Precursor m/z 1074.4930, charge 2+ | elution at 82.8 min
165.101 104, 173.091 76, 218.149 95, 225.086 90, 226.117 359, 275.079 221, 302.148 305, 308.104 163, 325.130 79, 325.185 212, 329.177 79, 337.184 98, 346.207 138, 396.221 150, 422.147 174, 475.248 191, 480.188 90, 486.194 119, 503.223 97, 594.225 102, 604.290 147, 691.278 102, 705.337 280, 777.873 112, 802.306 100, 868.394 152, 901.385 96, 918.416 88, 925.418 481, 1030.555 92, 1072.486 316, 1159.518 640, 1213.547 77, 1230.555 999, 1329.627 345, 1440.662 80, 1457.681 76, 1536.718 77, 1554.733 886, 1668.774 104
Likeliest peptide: ATFC(cam)NPQVASFGYTEEQAK
Estimated probability: 99%
Other contenders: none
Mods: carbamidomethylation on C4; Matched intensity: 91%; Neutral mass: 2146.971 Da
Peaks accounted for: 173.091: b2; 218.149: y2; 226.117: internal PQ; 275.079: internal C(cam)N; 302.148: b3-H2O; 308.104: internal FC(cam); 325.185: internal PQV; 329.177: y3-NH3; 346.207: y3; 396.221: internal PQVA; 422.147: internal FC(cam)N; 475.248: y4; 480.188: b4; 594.225: b5; 604.290: y5; 691.278: b6; 705.337: y6; 777.873: y14++; 802.306: b7-NH3; 868.394: y7; 901.385: b8-NH3; 918.416: b8; 925.418: y8; 1072.486: y9; 1159.518: y10; 1230.555: y11; 1329.627: y12; 1440.662: y13-NH3; 1457.681: y13; 1536.718: y14-H2O; 1554.733: y14; 1668.774: y15

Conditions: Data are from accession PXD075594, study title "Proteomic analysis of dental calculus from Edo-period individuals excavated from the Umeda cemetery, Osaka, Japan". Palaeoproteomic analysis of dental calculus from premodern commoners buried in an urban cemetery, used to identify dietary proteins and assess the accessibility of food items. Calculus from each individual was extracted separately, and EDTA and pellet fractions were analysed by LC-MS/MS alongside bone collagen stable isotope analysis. The sample: organism: Homo sapiens; material: dental calculus (archaeological). Enzyme used for proteolysis: trypsin. Recorded with HCD fragmentation (instrument: Q Exactive Plus).